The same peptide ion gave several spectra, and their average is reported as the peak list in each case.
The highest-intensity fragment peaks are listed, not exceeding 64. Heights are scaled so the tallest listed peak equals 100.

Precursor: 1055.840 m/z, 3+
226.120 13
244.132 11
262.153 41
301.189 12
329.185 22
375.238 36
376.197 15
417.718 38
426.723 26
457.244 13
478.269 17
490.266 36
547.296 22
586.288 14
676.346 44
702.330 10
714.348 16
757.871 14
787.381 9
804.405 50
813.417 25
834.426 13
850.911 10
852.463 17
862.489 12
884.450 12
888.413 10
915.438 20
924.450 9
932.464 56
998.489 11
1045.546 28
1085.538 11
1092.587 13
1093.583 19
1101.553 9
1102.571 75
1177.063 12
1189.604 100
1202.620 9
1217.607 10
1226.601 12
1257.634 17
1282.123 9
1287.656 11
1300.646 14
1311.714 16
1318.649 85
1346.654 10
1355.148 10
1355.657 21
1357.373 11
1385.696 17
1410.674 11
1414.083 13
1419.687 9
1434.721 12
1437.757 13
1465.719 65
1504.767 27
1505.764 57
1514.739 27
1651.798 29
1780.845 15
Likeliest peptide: SGALQEQVANKMQEWFESGLQQWDISR
Probability correct: 99%
Other contenders: none
Modified residues: none
Explained intensity: 70%
Source protein: Methionine--tRNA ligase (metG, P00959)
Location: 208-234
Species: Escherichia coli
Peaks accounted for: {"262.153": "y2", "375.238": "y3", "490.266": "y4", "676.346": "y5", "804.405": "y6", "932.464": "y7", "1045.546": "y8", "1102.571": "y9", "1189.604": "y10", "1318.649": "y11", "1465.719": "y12", "1651.798": "y13", "1780.845": "y14", "1177.063": "y19²⁺", "1226.601": "y20²⁺", "1355.148": "y22²⁺", "329.185": "b4", "457.244": "b5", "586.288": "b6", "714.348": "b7", "813.417": "b8", "884.450": "b9", "998.489": "b10", "1257.634": "b12", "1385.696": "b13", "1514.739": "b14", "757.871": "b14²⁺", "850.911": "b15²⁺", "924.450": "b16²⁺", "787.381": "y6-NH3", "915.438": "y7-NH3", "1085.538": "y9-NH3", "1300.646": "y11-H2O", "1282.123": "y21-NH3²⁺", "1410.674": "y23-NH3²⁺", "301.189": "a4", "1355.657": "y22²⁺ 13C"}

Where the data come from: The material is from Escherichia coli. Fragmented by HCD.